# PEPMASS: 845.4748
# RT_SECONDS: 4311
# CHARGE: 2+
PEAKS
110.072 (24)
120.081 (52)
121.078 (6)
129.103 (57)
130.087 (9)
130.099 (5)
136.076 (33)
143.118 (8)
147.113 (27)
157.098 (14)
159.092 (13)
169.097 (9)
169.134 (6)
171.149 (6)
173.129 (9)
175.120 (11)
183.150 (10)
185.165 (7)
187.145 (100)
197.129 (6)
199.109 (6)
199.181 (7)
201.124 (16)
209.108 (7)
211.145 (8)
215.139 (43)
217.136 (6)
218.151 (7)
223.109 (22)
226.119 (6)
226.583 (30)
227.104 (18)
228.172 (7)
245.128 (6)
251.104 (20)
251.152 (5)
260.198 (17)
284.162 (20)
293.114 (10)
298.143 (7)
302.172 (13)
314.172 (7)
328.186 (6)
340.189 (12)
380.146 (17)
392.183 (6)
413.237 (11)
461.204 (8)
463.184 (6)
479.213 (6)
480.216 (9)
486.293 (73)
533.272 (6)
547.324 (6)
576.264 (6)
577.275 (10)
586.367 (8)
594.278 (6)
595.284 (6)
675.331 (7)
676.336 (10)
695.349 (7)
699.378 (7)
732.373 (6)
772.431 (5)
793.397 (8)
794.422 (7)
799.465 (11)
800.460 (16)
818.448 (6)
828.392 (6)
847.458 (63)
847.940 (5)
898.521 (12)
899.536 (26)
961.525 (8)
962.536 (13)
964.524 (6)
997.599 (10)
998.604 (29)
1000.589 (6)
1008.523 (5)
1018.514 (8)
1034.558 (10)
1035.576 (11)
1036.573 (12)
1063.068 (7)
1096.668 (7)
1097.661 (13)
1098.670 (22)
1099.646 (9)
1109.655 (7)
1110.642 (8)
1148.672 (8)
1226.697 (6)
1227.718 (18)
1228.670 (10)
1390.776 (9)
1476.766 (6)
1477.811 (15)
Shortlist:
1. TLSYEVVVDVVPELK [high]
Mods: none
Formula: C78H128N16O25
Monoisotopic mass: 1688.9237 Da
Error: +6.7 ppm
Neutral mass: 1688.935 Da
Residues whose order the peaks leave open: T1-L2, Y4-E5, D9-V11, P12-E13
Assignments: y1-H2O (129.103); y1-NH3 (130.087); Y immonium (136.076); y1 (147.113); a2 (187.145); b2-H2O (197.129); b2 (215.139); y2 (260.198); b3-H2O (284.162); b3 (302.172); internal-VVD (314.172); internal-EVV (328.186); internal-PEL (340.189); internal-SYE (380.146); internal-YEV (392.183); internal-VVVD (413.237); internal-SYEV (479.213); y4 (486.293); b5-H2O (576.264); b5 (594.278); b6-H2O (675.331); y7 (799.465); y8 (898.521); y9 (997.599); y10 (1096.668)

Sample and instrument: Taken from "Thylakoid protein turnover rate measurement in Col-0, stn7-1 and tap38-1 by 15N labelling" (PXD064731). Sample from Arabidopsis thaliana. Thylakoid proteins reduced (TCEP), alkylated (iodoacetamide), trypsin in-solution digest, C18 desalting; nano-LC (Ultimate 3000, PepMap C18) on Orbitrap Exploris 240 with a long acetonitrile gradient; 15N metabolic labelling for turnover. Conditions of this sample: strain: Col-0; genotype: wild type; treatment: 15N metabolic labelling. Cleavage enzyme: trypsin. Fragmentation was carried out by HCD, with Orbitrap Exploris 240 as the instrument.